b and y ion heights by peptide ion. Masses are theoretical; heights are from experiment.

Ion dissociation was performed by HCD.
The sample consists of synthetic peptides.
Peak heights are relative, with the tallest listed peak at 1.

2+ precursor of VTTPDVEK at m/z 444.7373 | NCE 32
147.1128 | 0.15 <y1>
201.1234 | 0.24 <b2>
276.1554 | 0.16 <y2>
294.1554 | 0.24 <y5^2>
344.6792 | 0.04 <y6^2>
375.2238 | 0.24 <y3>
490.2508 | 0.16 <y4>
514.2507 | 0.03 <b5>
587.3035 | 1.00 <y5>
688.3512 | 0.58 <y6>
789.3989 | 0.35 <y7>

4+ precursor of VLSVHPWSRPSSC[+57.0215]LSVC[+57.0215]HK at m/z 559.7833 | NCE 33
147.1128 | 0.19 <y1>
213.1598 | 0.10 <b2>
284.1717 | 0.10 <y2>
300.1918 | 0.02 <b3>
444.2024 | 0.12 <y3>
543.2708 | 0.09 <y4>
567.6047 | 0.12 <y14^3>
613.2910 | 0.21 <y15^3>
630.3028 | 0.12 <y5>
675.3245 | 0.27 <y17^3>
709.3374 | 0.07 <y12^2>
713.0192 | 0.21 <y18^3>
747.3695 | 0.13 <b13^2>
802.3770 | 0.17 <y13^2>
850.9034 | 1.00 <y14^2>
919.4329 | 0.09 <y15^2>

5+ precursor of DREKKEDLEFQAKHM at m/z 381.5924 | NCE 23
150.0583 | 0.26 <y1>
243.6283 | 0.03 <y4^2>
262.8083 | 0.03 <b6^3>
272.1353 | 0.03 <b2>
287.1172 | 0.14 <y2>
301.1506 | 0.72 <b7^3>
307.6576 | 0.03 <y5^2>
329.1876 | 0.07 <b5^2>
335.1725 | 0.05 <y8^3>
338.8453 | 0.15 <b8^3>
381.1918 | 1.00 <y6^2>
393.7089 | 0.15 <b6^2>
401.1779 | 0.05 <b3>
415.2122 | 0.07 <y3>
430.8823 | 0.08 <b10^3>
445.7131 | 0.66 <y7^2>
451.2223 | 0.77 <b7^2>
459.2273 | 0.02 <y11^3>
473.5685 | 0.04 <b11^3>
486.2493 | 0.22 <y4>
502.2551 | 0.31 <y8^2>
507.7644 | 0.28 <b8^2>
529.2729 | 0.03 <b4>
559.7686 | 0.02 <y9^2>
572.2856 | 0.36 <b9^2>
614.3079 | 0.06 <y5>
645.8199 | 0.11 <b10^2>
709.8492 | 0.01 <b11^2>
745.3677 | 0.01 <b12^2>
761.3763 | 0.04 <y6>

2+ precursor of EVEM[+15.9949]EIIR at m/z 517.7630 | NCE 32
175.1190 | 0.75 <y1>
229.1183 | 0.23 <b2>
288.2030 | 0.99 <y2>
339.1862 | 0.12 <y5^2>
358.1609 | 0.03 <b3>
401.2871 | 0.59 <y3>
403.7075 | 0.08 <y6^2>
453.2417 | 0.03 <y7^2>
505.1963 | 0.01 <b4>
530.3297 | 1.00 <y4>
677.3651 | 0.56 <y5>
806.4077 | 0.88 <y6>
905.4761 | 0.05 <y7>

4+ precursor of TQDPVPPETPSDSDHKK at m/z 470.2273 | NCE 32
147.1128 | 0.57 <y1>
206.6370 | 0.08 <y3^2>
230.1135 | 0.30 <b2>
275.2078 | 0.19 <y2>
307.6665 | 0.07 <y5^2>
345.1405 | 1.00 <b3>
412.2667 | 0.31 <y3>
414.1983 | 0.22 <y11^3>
442.1932 | 0.81 <b4>
446.5493 | 0.74 <y12^3>
457.2223 | 0.28 <y8^2>
507.7462 | 0.22 <y9^2>
541.2617 | 0.81 <b5>
572.2675 | 0.06 <y10^2>
620.7938 | 0.70 <y11^2>
669.3203 | 0.91 <y12^2>
729.3526 | 0.08 <y6>
816.3846 | 0.21 <y7>
913.4374 | 0.68 <y8>
1014.4850 | 0.29 <y9>
1143.5277 | 0.07 <y10>

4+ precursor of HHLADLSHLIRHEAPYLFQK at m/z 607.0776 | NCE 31
138.0662 | 0.09 <b2^2>
147.1128 | 0.77 <y1>
275.1251 | 0.81 <b2>
275.1714 | 0.17 <y2>
388.2092 | 0.18 <b3>
398.2236 | 0.22 <y6^2>
422.2398 | 0.33 <y3>
456.2278 | 0.17 <b8^2>
512.7698 | 0.15 <b9^2>
520.6111 | 0.15 <b13^3>
535.3239 | 0.16 <y4>
544.2902 | 0.80 <b14^3>
551.3071 | 0.62 <y13^3>
569.3118 | 0.45 <b10^2>
574.2732 | 0.83 <b5>
576.6411 | 0.16 <b15^3>
580.3177 | 0.16 <y14^3>
618.0125 | 0.19 <y15^3>
630.9956 | 1.00 <b16^3>
668.6902 | 0.47 <b17^3>
680.0338 | 0.14 <y17^3>
687.3573 | 0.16 <b6>
701.3855 | 0.47 <y11^2>
717.7285 | 0.52 <y18^3>
757.9276 | 0.92 <y12^2>
763.4148 | 0.89 <y19^3>
774.3893 | 0.19 <b7>
780.4131 | 0.33 <b13^2>
795.4399 | 0.97 <y6>
815.9317 | 0.44 <b14^2>
826.4570 | 0.45 <y13^2>
945.9897 | 0.54 <b16^2>
1002.5317 | 0.35 <b17^2>